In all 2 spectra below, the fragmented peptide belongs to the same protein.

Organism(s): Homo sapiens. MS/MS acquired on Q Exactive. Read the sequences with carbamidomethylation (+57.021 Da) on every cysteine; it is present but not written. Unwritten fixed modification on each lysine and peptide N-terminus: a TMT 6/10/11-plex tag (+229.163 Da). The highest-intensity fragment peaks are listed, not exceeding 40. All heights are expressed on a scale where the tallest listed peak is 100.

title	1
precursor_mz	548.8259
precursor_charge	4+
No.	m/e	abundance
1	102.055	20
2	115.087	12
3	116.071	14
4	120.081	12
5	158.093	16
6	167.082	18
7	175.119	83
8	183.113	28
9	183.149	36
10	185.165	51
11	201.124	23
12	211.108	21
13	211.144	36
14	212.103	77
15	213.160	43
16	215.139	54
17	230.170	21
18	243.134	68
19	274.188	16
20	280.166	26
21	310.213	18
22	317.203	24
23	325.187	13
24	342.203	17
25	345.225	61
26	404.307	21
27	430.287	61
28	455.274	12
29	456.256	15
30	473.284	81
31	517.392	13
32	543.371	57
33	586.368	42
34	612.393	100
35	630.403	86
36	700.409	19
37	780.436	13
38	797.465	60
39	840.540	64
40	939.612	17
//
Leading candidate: SLLSPLVLEVDPNIQAVR
Certainty: 99%
Competing matches: none
Marked peaks: [(102.055, "imm E"), (158.093, "y1-NH3"), (175.119, "y1"), (183.113, "int(LS-H2O)"), (183.149, "int(PL-CO)"), (185.165, "int(LV-CO)"), (201.124, "int(LS)"), (211.144, "int(PL)"), (212.103, "int(PN)"), (213.160, "int(LV)"), (215.139, "int(LE-CO)"), (230.170, "intact tag"), (243.134, "int(LE)"), (274.188, "y2"), (310.213, "int(PLV)"), (317.203, "b1"), (325.187, "int(PNI)"), (342.203, "int(VLE)"), (345.225, "y3"), (430.287, "b2"), (455.274, "y4-H2O"), (456.256, "y4-NH3"), (473.284, "y4"), (543.371, "b3"), (586.368, "y5"), (612.393, "b4-H2O"), (630.403, "b4"), (700.409, "y6"), (780.436, "y7-NH3"), (797.465, "y7"), (840.540, "b6"), (939.612, "b7")]

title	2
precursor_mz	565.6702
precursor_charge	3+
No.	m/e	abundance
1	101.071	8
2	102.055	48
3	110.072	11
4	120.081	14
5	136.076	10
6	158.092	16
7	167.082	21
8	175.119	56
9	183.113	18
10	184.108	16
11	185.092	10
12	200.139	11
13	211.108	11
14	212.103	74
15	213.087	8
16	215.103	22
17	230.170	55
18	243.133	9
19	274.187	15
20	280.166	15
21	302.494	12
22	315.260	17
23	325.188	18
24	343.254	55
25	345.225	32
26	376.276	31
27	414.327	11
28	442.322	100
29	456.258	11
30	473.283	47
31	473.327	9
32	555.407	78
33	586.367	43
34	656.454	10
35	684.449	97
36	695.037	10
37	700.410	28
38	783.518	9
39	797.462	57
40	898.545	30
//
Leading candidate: LVLEVDPNIQAVR
Certainty: 99%
Competing matches: none
Marked peaks: [(101.071, "imm Q"), (102.055, "imm E"), (158.092, "y1-NH3"), (175.119, "y1"), (184.108, "int(PN-CO)"), (185.092, "int(DP-CO)"), (212.103, "int(PN)"), (213.087, "int(DP)"), (215.103, "int(VD)"), (230.170, "intact tag"), (243.133, "int(LE)"), (274.187, "y2"), (315.260, "a1"), (325.188, "int(PNI)"), (343.254, "b1"), (345.225, "y3"), (414.327, "a2"), (442.322, "b2"), (456.258, "y4-NH3"), (473.283, "y4"), (555.407, "b3"), (586.367, "y5"), (656.454, "a4"), (684.449, "b4"), (700.410, "y6"), (783.518, "b5"), (797.462, "y7"), (898.545, "b6")]

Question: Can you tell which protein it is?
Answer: Keratin, type II cytoskeletal 8 (KRT8, P05787).

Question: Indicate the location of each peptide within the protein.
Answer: SLLSPLVLEVDPNIQAVR (71-88), LVLEVDPNIQAVR (76-88).

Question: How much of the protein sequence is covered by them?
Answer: They cover 4% of the protein, 18 of its 483 residues.